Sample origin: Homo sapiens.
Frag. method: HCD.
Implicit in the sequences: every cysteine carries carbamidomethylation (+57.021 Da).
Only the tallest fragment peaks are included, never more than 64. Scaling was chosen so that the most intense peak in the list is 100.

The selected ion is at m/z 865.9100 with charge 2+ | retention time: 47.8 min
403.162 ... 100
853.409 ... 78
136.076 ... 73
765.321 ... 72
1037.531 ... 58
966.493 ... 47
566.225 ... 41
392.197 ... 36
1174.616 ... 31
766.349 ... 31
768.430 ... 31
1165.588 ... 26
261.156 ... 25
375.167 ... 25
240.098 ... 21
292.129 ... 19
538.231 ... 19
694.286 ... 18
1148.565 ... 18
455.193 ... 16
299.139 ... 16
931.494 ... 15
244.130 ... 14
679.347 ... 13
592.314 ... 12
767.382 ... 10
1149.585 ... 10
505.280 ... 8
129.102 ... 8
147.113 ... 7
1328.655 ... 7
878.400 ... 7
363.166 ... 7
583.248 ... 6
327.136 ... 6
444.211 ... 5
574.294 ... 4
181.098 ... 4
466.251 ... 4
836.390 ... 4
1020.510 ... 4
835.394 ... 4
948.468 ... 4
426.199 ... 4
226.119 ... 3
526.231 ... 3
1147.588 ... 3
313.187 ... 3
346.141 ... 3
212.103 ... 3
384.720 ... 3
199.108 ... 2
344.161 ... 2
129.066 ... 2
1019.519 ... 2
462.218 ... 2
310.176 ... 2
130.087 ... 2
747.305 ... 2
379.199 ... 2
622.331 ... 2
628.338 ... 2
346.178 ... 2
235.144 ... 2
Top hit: [Gln->pyro-Glu]-QQYYQALSSSSIMNK, probability 0.99
PTMs: cyclisation to pyroglutamate on the N-terminus; Chemical formula: C75H115N19O26S; Calculated monoisotopic mass: 1729.7981 Da; Precursor mass error: +4.2 ppm; Cleavages seen: 12 of 14; Source protein: Tropomodulin-1 (TMOD1, P28289); Species: Homo sapiens; Stretches of unproven order: Q1-Q2
Peaks accounted for: 129.102 y(1)-H2O, 130.087 y(1)-NH3, 136.076 imm Y, 147.113 y(1), 212.103 a(2), 240.098 b(2), 244.130 y(2)-NH3, 261.156 y(2), 292.129 internal QY, 299.139 internal YY-CO, 313.187 internal QAL, 327.136 internal YY, 363.166 internal YQA, 375.167 a(3), 392.197 y(3), 403.162 b(3), 455.193 internal QYY, 505.280 y(4), 526.231 internal YYQA, 538.231 a(4), 566.225 b(4), 583.248 internal QYYQ, 592.314 y(5), 679.347 y(6), 694.286 b(5), 747.305 b(6)-H2O, 765.321 b(6), 835.394 y(8)-H2O, 836.390 y(8)-NH3, 853.409 y(8), 878.400 b(7), 966.493 y(9), 1019.519 y(10)-H2O, 1020.510 y(10)-NH3, 1037.531 y(10), 1147.588 y(11)-H2O, 1148.565 y(11)-NH3, 1165.588 y(11), 1328.655 y(12)